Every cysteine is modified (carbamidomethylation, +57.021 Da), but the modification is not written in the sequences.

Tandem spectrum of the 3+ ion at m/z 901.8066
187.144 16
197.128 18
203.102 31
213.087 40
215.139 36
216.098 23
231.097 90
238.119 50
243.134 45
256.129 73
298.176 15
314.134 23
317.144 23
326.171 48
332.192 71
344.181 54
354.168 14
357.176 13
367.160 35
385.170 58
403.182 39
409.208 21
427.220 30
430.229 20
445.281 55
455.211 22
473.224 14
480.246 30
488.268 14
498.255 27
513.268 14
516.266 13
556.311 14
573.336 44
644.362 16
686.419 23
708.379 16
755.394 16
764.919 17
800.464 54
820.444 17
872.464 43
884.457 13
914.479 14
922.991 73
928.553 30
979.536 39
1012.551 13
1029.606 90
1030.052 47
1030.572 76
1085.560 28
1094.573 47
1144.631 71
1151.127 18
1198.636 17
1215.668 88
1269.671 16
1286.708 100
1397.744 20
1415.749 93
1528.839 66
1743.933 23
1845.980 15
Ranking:
* ATTELETLTSQLEAADTKNIQLGQK | 0.99
Formula: C114H195N31O44
Explained intensity: 82%
Cleavages seen: 18 of 24
Order taken from the database: A1-E4, S10-Q11, G23-K25
Fragment matches: 332.19 y3, 445.28 y4, 573.34 y5, 686.42 y6, 800.46 y7, 928.55 y8, 1029.61 y9, 1144.63 y10, 1215.67 y11, 1286.71 y12, 1415.75 y13, 708.38 y13++, 1528.84 y14, 764.92 y14++, 1743.93 y16, 872.46 y16++, 922.99 y17++, 979.54 y18++, 1030.05 y19++, 1094.57 y20++, 1151.13 y21++, 403.18 b4, 516.27 b5, 556.31 y5-NH3, 1198.64 y11-NH3, 1269.67 y12-NH3, 1397.74 y13-H2O, 820.44 y15-NH3++, 914.48 y17-NH3++, 1085.56 y20-H2O++, 256.13 b3-H2O, 385.17 b4-H2O, 498.26 b5-H2O, 488.27 a5, 187.14 int(TL-CO), 197.13 int(TL-H2O), 203.10 int(TT), 213.09 int(TE-H2O), 215.14 int(TL), 216.10 int(SQ), 231.10 int(TE), 243.13 int(EL), 317.14 int(TSQ), 326.17 int(TEL-H2O), 344.18 int(TEL), 430.23 int(LTSQ), 473.22 int(TELE)

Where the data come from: The sample material stems from Dreissena polymorpha. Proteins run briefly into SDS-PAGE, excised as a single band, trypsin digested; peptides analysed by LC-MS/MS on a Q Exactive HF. The digesting enzyme was trypsin.